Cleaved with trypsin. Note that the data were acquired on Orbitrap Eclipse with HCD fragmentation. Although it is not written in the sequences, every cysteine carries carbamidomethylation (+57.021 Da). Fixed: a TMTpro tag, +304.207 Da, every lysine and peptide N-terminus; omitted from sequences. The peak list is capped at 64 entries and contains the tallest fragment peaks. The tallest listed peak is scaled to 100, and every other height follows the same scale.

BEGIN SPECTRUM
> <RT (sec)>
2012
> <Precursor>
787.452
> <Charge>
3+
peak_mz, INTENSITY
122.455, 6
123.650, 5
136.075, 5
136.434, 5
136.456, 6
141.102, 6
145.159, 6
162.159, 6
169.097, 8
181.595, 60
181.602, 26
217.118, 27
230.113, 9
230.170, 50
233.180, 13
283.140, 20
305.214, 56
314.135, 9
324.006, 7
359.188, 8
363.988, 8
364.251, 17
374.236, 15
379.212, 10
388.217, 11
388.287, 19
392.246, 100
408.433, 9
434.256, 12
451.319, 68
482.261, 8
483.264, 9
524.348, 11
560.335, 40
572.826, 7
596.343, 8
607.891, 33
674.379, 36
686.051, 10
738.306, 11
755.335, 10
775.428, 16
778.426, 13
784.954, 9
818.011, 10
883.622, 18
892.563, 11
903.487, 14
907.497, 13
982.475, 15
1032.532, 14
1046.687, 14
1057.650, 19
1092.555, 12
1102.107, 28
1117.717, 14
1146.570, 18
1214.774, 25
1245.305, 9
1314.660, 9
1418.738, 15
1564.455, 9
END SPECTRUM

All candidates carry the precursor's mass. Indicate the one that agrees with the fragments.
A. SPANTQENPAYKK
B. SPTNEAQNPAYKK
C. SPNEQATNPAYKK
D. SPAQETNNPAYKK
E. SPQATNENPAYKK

Answer: A

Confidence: 0.99
Peak assignments:
451.319 → y1
883.622 → y2
1046.687 → y3
1117.717 → y4
1214.774 → y5
607.891 → y5++
392.246 → b1
560.335 → b3
674.379 → b4
775.428 → b5
903.487 → b6
1032.532 → b7
1146.570 → b8
1314.660 → b10
784.954 → y8-NH3++
364.251 → a1
141.102 → int. PA-CO
169.097 → int. PA
230.113 → int. TQ
283.140 → int. PAN
136.075 → imm Y
305.214 → whole tag